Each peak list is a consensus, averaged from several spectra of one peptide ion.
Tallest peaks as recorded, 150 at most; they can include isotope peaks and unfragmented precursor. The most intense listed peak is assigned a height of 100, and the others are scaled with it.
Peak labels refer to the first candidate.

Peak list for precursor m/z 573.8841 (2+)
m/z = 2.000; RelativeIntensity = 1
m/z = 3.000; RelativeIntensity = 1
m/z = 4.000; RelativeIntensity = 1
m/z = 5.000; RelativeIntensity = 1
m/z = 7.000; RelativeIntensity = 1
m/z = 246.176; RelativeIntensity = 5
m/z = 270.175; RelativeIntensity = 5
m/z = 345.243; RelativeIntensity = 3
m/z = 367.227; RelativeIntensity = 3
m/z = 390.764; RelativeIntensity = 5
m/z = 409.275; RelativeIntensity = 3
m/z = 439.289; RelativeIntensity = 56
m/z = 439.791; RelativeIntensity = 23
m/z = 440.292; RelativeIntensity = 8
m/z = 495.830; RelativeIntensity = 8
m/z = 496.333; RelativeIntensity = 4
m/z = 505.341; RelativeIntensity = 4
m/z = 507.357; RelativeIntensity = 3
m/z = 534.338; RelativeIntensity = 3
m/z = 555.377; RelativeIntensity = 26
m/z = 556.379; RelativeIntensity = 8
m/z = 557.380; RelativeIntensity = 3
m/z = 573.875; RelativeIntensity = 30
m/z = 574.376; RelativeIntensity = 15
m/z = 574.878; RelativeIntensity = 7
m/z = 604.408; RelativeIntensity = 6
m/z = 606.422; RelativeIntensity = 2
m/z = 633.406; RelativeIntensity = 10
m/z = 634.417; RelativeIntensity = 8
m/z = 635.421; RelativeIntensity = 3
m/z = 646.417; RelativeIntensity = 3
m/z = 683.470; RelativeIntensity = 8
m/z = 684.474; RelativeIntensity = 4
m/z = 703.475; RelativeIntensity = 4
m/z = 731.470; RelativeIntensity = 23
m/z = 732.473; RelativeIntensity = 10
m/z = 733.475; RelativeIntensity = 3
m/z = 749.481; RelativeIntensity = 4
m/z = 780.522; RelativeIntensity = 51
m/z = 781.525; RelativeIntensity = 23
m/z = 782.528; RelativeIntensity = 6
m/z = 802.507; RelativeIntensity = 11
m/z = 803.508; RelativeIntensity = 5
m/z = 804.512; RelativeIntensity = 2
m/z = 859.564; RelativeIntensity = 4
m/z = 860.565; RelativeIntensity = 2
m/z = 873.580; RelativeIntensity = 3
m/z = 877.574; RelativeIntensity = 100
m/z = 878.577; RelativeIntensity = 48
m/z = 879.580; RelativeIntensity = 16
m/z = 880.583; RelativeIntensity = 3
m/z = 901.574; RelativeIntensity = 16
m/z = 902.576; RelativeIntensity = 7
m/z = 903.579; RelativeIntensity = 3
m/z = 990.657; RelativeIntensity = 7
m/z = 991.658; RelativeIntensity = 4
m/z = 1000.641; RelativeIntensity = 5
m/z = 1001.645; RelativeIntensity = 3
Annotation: y2 (246.176), b3 (270.175), y3 (345.243), b4 (367.227), y7 2+ (390.764), int PIVV (409.275), y8 2+ (439.289), y8 2+ 13C (439.791), y8 2+ 13C2 (440.292), y9 2+ (495.830), y9 2+ 13C (496.333), y5 (555.377), y5 13C (556.379), y5 13C2 (557.380), parent 2+ (573.875), parent 2+ 13C (574.376), parent 2+ 13C2 (574.878), int PKPIVV (634.417), int PKPIVV 13C (635.421), y6 (683.470), y6 13C (684.474), y7 (780.522), y7 13C (781.525), y7 13C2 (782.528), b8 (802.507), b8 13C (803.508), b8 13C2 (804.512), a9 (873.580), y8 (877.574), y8 13C (878.577), y8 13C2 (879.580), y8 13C3 (880.583), b9 (901.574), b9 13C (902.576), b9 13C2 (903.579), y9 (990.657), y9 13C (991.658), b10 (1000.641), b10 13C (1001.645)
Putative peptide: GVLPPKPIVVK (confidence 99%)
Calculated monoisotopic mass: 1145.7536 Da
Share of listed intensity explained: 87%
Residues whose order the peaks leave open: G1-V2, P7-I8

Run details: Species: Zea mays. Fragmentation technique: CID.